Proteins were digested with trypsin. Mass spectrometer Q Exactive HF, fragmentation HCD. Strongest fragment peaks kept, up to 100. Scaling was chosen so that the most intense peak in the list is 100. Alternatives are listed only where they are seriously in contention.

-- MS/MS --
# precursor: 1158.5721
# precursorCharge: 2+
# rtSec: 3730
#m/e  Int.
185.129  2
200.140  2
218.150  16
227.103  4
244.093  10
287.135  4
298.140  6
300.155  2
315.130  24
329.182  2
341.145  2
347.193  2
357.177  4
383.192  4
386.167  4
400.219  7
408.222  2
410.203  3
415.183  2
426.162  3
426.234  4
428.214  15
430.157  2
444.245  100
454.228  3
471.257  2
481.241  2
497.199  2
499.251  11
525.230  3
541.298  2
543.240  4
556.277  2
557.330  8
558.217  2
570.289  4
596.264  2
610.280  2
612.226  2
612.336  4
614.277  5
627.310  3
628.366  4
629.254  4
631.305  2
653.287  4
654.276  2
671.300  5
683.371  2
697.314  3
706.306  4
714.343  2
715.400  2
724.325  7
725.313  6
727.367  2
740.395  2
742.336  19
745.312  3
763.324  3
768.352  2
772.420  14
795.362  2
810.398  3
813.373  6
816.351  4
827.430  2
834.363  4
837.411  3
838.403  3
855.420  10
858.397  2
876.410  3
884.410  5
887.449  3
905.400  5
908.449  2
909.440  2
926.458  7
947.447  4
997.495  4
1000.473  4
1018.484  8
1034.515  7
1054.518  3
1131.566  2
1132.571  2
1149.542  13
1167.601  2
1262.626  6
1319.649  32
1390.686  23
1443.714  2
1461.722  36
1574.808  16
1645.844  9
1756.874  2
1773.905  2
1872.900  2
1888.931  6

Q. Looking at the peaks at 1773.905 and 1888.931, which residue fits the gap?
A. A gap of 115.026 fits aspartate (D), residue mass 115.027.

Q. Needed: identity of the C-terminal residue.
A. Lysine, i.e. K.

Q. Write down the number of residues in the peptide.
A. 24 amino acid residues.

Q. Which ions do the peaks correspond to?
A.
* 218.150 = y2
* 347.193 = y3
* 444.245 = y4
* 557.330 = y5
* 628.366 = y6
* 715.400 = y7
* 772.420 = y8
* 887.449 = y9
* 1034.515 = y10
* 1149.542 = y11
* 1262.626 = y12
* 1319.649 = y13
* 1390.686 = y14
* 1461.722 = y15
* 1574.808 = y16
* 1645.844 = y17
* 1773.905 = y18
* 1888.931 = y19
* 244.093 = b3
* 315.130 = b4
* 428.214 = b5
* 543.240 = b6
* 671.300 = b7
* 742.336 = b8
* 855.420 = b9
* 926.458 = b10
* 997.495 = b11
* 1054.518 = b12
* 1167.601 = b13
* 1872.900 = b20
* 200.140 = y2-H2O
* 329.182 = y3-H2O
* 426.234 = y4-H2O
* 1443.714 = y15-H2O
* 1756.874 = y18-NH3
* 410.203 = b5-H2O
* 525.230 = b6-H2O
* 653.287 = b7-H2O
* 654.276 = b7-NH3
* 724.325 = b8-H2O
* 725.313 = b8-NH3
* 837.411 = b9-H2O
* 908.449 = b10-H2O
* 909.440 = b10-NH3
* 287.135 = a4
* 400.219 = a5
* 714.343 = a8
* 827.430 = a9
* 185.129 = internal AI
* 227.103 = internal PE
* 298.140 = internal PEA
* 300.155 = internal DAI
* 357.177 = internal IDQ
* 415.183 = internal DAID

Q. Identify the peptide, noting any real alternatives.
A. GADAIDQAIAAGIDFDGSAIPEAK 0.99

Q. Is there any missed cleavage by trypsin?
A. None.

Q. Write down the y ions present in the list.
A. y2, y3, y4, y5, y6, y7, y8, y9, y10, y11, y12, y13, y14, y15, y16, y17, y18 and y19.